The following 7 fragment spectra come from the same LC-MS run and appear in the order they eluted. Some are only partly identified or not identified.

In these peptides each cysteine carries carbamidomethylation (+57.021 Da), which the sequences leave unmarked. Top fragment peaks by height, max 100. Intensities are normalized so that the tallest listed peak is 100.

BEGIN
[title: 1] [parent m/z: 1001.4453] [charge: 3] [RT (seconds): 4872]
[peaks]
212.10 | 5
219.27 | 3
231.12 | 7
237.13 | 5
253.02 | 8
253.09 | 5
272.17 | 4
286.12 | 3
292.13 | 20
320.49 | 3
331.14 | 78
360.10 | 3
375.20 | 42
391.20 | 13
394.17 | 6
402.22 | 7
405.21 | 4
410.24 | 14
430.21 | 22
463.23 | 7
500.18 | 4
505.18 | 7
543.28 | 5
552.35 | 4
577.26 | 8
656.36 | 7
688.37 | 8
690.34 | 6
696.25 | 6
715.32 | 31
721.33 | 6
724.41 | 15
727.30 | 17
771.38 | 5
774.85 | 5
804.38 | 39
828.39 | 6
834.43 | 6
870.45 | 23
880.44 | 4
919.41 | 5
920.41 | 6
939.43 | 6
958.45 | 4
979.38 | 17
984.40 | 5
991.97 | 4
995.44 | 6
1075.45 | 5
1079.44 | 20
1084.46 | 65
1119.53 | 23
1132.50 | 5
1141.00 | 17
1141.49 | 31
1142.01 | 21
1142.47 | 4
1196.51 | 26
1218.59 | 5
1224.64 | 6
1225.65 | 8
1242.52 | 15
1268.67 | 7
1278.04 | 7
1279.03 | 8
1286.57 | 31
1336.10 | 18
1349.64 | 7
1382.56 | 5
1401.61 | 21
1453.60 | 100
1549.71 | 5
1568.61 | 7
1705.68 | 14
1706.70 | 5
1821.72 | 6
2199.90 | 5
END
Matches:
- AQMVYQLPIHDHDPNYCDNLSDAER via the M+1 peak (almost certain, 99%)
Explained peaks:
mz,ion
1453.60,y12
331.14,b3
1084.46,y18++
375.20,y3
804.38,y7
715.32,internal PIHDHD
1286.57,y21++
1141.49,y19++ isotope
1196.51,y20-NH3++
430.21,b4
1401.61,y23++
1079.44,y9
292.13,internal YQ
1336.10,y22++
979.38,y16++
727.30,y12++
1141.00,y19++
1242.52,y10
1705.68,y14
391.20,internal VYQ
577.26,y5
1278.04,y21-NH3++
1568.61,y13
231.12,internal MV
463.23,internal PIHD
402.22,a4
505.18,internal HDHD
920.41,y8 isotope
690.34,y6
721.33,b6
995.44,precursor-NH3+++
253.09,internal HD
919.41,y8
1075.45,y18-H2O++
212.10,internal PN
405.21,internal YQL

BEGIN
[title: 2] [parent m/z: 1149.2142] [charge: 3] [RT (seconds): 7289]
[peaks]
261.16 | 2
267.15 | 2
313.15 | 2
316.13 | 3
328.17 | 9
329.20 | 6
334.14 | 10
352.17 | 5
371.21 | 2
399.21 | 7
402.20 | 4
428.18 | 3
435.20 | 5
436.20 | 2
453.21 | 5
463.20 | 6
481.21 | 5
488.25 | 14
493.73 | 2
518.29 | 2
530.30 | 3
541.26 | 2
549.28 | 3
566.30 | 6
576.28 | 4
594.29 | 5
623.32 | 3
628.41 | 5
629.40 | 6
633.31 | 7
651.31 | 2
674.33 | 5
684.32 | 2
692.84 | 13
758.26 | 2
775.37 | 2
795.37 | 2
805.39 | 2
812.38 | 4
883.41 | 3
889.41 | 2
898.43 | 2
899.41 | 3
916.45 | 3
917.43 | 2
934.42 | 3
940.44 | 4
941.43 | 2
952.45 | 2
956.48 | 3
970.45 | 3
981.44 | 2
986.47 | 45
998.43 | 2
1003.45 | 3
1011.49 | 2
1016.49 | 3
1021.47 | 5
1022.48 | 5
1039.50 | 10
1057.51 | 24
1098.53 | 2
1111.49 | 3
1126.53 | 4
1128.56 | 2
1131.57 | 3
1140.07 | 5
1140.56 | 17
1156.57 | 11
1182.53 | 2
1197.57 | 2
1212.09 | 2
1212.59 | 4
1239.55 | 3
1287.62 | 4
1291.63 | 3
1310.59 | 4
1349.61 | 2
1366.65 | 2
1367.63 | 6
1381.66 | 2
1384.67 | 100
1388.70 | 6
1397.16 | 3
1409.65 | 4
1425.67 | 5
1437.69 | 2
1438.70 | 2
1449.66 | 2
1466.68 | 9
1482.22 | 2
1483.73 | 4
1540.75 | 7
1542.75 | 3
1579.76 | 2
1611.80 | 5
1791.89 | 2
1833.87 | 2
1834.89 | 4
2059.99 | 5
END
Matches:
- EGFFLGPDASPDDKDLQAGVPMVAPNTWPSER via the M+2 peak (almost certain, 99%)
Explained peaks:
mz,ion
1384.67,y12
986.47,y8
1057.51,y9
488.25,y4
692.84,y12++
1156.57,y10
334.14,b3
1039.50,y9-H2O
328.17,internal VPM
1540.75,y14
633.31,b6-H2O
399.21,internal PMVA
566.30,a5
463.20,b4-H2O
1367.63,y12-NH3
453.21,a4
481.21,b4
1425.67,y27++
1022.48,b10 isotope
1021.47,b10
1611.80,y15
674.33,y5
352.17,internal GFF
594.29,b5
1287.62,y11
1212.59,y22++ isotope
1483.73,y13
576.28,b5-H2O
1397.16,y26++
934.42,b9
1003.45,b10-H2O
316.13,b3-H2O
623.32,a6
651.31,b6
1366.65,y12-H2O
952.45,b18++
1212.09,y22++
889.41,y7
684.32,y12-NH3++
313.15,internal PNT
493.73,y8++
261.16,internal FL
775.37,y6
1482.22,y28++

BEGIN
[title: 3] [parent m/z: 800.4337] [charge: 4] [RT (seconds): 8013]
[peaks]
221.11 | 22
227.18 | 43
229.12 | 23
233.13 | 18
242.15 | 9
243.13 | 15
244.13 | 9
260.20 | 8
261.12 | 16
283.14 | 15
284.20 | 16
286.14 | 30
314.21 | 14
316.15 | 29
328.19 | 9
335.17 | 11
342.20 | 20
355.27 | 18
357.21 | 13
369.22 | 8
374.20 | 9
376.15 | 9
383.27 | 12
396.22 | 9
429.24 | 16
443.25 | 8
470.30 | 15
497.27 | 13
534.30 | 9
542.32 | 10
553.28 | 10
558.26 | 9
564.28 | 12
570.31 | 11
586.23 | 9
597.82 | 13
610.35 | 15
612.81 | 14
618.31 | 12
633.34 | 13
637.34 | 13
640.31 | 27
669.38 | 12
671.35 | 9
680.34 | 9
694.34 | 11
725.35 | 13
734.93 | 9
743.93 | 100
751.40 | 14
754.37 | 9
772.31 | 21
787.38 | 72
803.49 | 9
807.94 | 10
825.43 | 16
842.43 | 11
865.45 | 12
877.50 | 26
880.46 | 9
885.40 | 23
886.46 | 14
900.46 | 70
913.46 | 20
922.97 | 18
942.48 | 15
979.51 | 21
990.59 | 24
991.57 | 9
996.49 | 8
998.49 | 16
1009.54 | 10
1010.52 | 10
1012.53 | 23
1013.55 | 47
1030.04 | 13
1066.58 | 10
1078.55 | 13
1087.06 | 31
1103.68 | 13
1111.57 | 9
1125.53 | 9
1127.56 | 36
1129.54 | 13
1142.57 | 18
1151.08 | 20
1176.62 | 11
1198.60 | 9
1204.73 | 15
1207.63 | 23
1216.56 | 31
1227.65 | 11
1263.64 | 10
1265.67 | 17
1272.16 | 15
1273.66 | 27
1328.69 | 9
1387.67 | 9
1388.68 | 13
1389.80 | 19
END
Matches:
- IISEVLELQNTLDDLSQRVDAVKDENLK via the M+1 peak (almost certain, 99%)
Explained peaks:
mz,ion
227.18,b2
1087.06,y19++
286.14,internal VDA
316.15,internal SEV
1207.63,y21++
979.51,y17++
342.20,internal EVL
1151.08,y20++
1142.57,y20-NH3++
922.97,y16++
429.24,internal ISEV
1272.16,y22++
314.21,b3
751.40,y13++
357.21,y3-NH3
1030.04,y18++
1078.55,y19-NH3++
865.45,y15++
618.31,y5
542.32,b5
1263.64,y22-NH3++
807.94,y14++
1328.69,y23++
260.20,y2
443.25,b4

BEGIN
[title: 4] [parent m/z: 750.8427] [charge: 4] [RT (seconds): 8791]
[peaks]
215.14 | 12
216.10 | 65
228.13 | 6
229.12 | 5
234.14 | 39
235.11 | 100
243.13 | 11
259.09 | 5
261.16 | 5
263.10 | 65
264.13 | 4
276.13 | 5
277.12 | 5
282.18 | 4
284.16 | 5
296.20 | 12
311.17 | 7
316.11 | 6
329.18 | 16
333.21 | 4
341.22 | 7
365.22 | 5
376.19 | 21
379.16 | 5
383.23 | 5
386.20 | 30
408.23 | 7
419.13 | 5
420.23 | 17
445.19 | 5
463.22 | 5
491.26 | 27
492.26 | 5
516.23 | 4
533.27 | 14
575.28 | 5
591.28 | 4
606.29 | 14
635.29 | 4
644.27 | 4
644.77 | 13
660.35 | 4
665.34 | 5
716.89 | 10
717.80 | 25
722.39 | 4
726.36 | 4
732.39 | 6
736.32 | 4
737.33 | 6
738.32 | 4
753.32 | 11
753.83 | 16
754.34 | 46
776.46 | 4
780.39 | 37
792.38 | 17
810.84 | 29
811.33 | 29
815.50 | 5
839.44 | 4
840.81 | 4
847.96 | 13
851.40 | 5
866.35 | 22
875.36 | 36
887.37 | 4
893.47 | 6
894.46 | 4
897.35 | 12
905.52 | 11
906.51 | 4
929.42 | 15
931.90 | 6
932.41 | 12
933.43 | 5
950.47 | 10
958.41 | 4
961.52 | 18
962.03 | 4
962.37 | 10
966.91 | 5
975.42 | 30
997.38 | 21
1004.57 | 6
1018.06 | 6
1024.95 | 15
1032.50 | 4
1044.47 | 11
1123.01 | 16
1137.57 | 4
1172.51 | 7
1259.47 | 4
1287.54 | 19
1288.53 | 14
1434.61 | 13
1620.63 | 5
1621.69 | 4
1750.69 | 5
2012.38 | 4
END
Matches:
- DFISQYPVVSIEDAFDQDHWDAWSK via the M+2 peak (almost certain, 99%)
Explained peaks:
mz,ion
235.11,a2
263.10,b2
216.10,internal SQ
754.34,b6
234.14,y2
875.36,y14++
975.42,y16++
810.84,y13++
491.26,y4
717.80,y11++
866.35,y14-H2O++
376.19,b3
1287.54,y10
420.23,y3
792.38,y6
1123.01,y19++
329.18,internal ISQ
753.83,y12++ isotope
1024.95,y17++
929.42,y7
606.29,y5
644.77,y10++ isotope
1434.61,y11
296.20,internal PVV
932.41,y15++ isotope
215.14,internal IE-CO
243.13,internal IE
753.32,y12++
1044.47,y8
950.47,b8
1172.51,y9
311.17,internal ISQ-H2O
737.33,b6-NH3
931.90,y15++
316.11,internal EDA
933.43,b8-NH3
261.16,internal FI
445.19,internal SIED
379.16,internal SQY
463.22,b4
383.23,internal PVVS
966.91,y16-NH3++
851.40,b7
644.27,y10++
591.28,b5
1032.50,b9-NH3
736.32,b6-H2O

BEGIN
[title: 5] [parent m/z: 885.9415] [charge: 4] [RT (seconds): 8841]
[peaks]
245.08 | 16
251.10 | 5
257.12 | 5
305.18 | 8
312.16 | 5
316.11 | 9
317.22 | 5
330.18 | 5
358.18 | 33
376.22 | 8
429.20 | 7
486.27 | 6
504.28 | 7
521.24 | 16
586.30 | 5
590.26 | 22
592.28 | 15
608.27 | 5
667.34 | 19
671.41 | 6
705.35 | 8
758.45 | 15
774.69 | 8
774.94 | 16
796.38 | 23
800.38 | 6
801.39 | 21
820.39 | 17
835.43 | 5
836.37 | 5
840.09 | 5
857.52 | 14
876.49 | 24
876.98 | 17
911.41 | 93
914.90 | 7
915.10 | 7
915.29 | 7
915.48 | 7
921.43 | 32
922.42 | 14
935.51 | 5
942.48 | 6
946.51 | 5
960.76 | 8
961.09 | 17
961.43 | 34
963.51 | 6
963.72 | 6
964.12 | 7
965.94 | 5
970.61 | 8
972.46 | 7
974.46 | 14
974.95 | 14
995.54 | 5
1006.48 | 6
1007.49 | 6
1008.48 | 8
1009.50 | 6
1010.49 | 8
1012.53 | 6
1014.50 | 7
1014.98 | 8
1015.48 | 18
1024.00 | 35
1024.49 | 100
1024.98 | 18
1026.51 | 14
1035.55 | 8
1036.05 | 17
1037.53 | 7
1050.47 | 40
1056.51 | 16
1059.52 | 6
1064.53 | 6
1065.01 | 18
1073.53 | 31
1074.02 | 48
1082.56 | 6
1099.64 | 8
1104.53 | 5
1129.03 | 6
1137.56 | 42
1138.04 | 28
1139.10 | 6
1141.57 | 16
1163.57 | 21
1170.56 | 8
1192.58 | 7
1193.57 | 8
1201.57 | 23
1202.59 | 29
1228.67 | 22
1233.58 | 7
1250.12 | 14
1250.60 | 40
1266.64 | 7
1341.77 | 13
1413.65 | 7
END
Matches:
- EDIFKENLDELDNSREVVQQLIDEYQAASK via the M+2 peak (highly likely, 90%)
Explained peaks:
mz,ion
1024.49,y9
911.41,y8
1074.02,b18++ isotope
1137.56,y10
1024.00,b17++
358.18,internal QAAS
1073.53,b18++
796.38,y7
1201.57,b20++
801.39,b20+++
667.34,y6
1015.48,b17-NH3++
1065.01,b18-NH3++
245.08,b2
974.46,b16++
305.18,y3
1008.48,y9-NH3 isotope
1014.98,b17-H2O++
376.22,y4
1192.58,b20-H2O++
1233.58,b10
972.46,b8-NH3
504.28,y5
1129.03,b19-NH3++
1007.49,y9-NH3
1064.53,b18-H2O++
1006.48,y9-H2O
486.27,y5-H2O
1104.53,b9
965.94,b16-NH3++
608.27,b10-H2O++

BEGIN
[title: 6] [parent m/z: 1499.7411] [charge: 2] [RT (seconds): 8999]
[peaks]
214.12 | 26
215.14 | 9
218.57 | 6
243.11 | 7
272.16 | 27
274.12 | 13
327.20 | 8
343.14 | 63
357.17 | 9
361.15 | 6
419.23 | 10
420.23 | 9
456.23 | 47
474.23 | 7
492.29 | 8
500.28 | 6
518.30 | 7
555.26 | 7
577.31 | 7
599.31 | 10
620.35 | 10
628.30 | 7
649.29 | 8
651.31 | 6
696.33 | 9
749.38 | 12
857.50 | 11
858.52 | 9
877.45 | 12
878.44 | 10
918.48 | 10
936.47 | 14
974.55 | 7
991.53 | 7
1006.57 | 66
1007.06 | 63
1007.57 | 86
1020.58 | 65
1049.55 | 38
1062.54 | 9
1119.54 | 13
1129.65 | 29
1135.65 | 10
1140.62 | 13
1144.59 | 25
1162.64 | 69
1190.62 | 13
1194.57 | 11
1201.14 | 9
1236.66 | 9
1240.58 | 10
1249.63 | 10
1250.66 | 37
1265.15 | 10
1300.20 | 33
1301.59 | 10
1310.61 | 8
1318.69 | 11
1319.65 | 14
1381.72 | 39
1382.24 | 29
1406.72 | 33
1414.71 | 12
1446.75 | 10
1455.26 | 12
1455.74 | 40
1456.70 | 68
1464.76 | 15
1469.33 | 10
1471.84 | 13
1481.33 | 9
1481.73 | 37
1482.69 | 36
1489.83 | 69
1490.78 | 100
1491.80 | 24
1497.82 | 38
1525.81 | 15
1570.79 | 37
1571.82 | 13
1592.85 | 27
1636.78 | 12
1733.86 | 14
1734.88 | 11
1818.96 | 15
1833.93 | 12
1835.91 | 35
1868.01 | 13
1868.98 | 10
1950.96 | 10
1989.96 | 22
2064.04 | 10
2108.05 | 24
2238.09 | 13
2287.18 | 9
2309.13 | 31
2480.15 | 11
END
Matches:
- SIAFVLEECLTYLHEEALQEQGLFR via the M+3 peak (highly likely, 90%)
Explained peaks:
mz,ion
1456.70,y12
272.16,b3
1144.59,b10-H2O
1319.65,y11
1190.62,y10
877.45,y7
1833.93,y15
749.38,y6
419.23,b4
620.35,y5
492.29,y4
518.30,b5
500.28,b5-H2O

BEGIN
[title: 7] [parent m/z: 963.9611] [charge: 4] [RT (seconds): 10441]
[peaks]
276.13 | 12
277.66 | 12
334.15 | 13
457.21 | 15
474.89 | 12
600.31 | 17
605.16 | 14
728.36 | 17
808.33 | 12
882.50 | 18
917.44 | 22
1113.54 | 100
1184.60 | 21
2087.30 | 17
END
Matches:
- FQECN[Deamidated]EELQTWFTAIIPVMESLAPVSTEPDNVR via the M+1 peak (less likely, 30%)
- FQECNEELQTWFTAIIPVMESLAPVSTEPDNVR via the M+2 peak (less likely, 20%)
- FQECNEELQ[Deamidated]TWFTAIIPVMESLAPVSTEPDNVR via the M+1 peak (less likely, 5%)
Explained peaks (first sequence):
mz,ion
1113.54,y10
917.44,y8
1184.60,y11
600.31,y5
457.21,internal PVME
334.15,internal WF
276.13,b2

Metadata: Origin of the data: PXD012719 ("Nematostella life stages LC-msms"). The sample was obtained from Nematostella vectensis. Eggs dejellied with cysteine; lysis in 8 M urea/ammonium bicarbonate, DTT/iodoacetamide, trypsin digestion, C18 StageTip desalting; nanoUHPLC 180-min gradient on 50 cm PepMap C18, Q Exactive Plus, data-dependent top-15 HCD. Digestion: trypsin. Ions fragmented via HCD.